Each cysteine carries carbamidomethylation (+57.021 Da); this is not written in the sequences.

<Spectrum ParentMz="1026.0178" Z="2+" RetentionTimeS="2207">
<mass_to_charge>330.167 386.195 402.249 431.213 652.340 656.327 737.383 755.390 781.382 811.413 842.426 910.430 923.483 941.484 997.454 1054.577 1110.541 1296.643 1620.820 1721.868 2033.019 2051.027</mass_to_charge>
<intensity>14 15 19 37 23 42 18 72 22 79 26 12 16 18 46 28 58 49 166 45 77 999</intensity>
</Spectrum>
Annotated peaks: y3 at 402.249; y5 at 652.340; y6 at 781.382; y7 at 910.430; y8 at 997.454; y9 at 1110.541; y11 at 1296.643; y15 at 1620.820; y16 at 1721.868; b3 at 330.167; b4 at 431.213; b7 at 656.327; b8 at 755.390; b9 at 842.426; b10 at 941.484; b11 at 1054.577; b8-H2O at 737.383; b10-H2O at 923.483; precursor at 2051.027
Call: LSETPGAVSVISQ[+0.9840]ESYINR (near certain)
Modified residues: deamidation on Q13 | Chemical formula: C88H143N23O33 | Precursor mass error: -0.4 ppm | Backbone bonds with an ion: 11 of 18 | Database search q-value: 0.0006 | Protein's organism: Caulobacter vibrioides | Neutral mass: 2050.021 Da | Residues whose order the peaks leave open: L1-E3, P5-A7, S15-Y16, I17-R19

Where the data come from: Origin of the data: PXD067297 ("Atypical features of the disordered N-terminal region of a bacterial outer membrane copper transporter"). Organism(s): Caulobacter vibrioides NA1000. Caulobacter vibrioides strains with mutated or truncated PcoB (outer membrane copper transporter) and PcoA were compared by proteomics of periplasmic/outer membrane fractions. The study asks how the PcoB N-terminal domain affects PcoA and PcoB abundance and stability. Sample details: strain: NA1000; medium: PYE. Protein digestion was performed with trypsin. Mass spectrometer used: timsTOF Pro.